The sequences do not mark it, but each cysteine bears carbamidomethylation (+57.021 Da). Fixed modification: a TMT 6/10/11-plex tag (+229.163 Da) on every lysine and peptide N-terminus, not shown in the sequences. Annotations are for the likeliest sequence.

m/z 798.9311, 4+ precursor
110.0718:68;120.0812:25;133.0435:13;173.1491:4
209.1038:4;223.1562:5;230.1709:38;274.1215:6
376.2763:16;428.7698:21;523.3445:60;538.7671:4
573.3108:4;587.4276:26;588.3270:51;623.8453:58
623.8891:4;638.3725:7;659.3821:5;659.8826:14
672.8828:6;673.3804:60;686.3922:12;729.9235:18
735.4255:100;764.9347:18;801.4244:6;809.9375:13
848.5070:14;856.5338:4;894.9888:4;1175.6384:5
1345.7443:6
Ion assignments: y1 = 376.2763, y2 = 523.3445, y3 = 638.3725, y4 = 735.4255, y5 = 848.5070, b1 = 587.4276, b4 = 856.5338, b4^2+ = 428.7698, b7 = 1175.6384, b7^2+ = 588.3270, b8^2+ = 623.8453, b9 = 1345.7443, b9^2+ = 673.3804, b10^2+ = 729.9235, b11^2+ = 809.9375, b13^2+ = 894.9888, b11-NH3^2+ = 801.4244, int. AH = 209.1038, int. IC = 274.1215, imm(H) = 110.0718, imm(F) = 120.0812, imm(C(cam)) = 133.0435, cleaved tag = 230.1709
Matches:
#1 KPGDGFDAVICLGNSFAHLPDFK - confident, 99%
Calculated mass: 3191.7046 Da
Precursor error: -2.9 ppm
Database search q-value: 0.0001
Taxon: Danio rerio
Precursor neutral mass: 3191.695 Da
Order not shown by the fragments: P2-D4, G5-D7, L12-G13, N14-H18

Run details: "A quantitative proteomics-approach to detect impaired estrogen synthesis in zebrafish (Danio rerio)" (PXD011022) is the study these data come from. The sample originates from Danio rerio. Recorded for this sample: material: liver; time: 21 days exposure. The digesting enzyme was trypsin. Instrument: Q Exactive.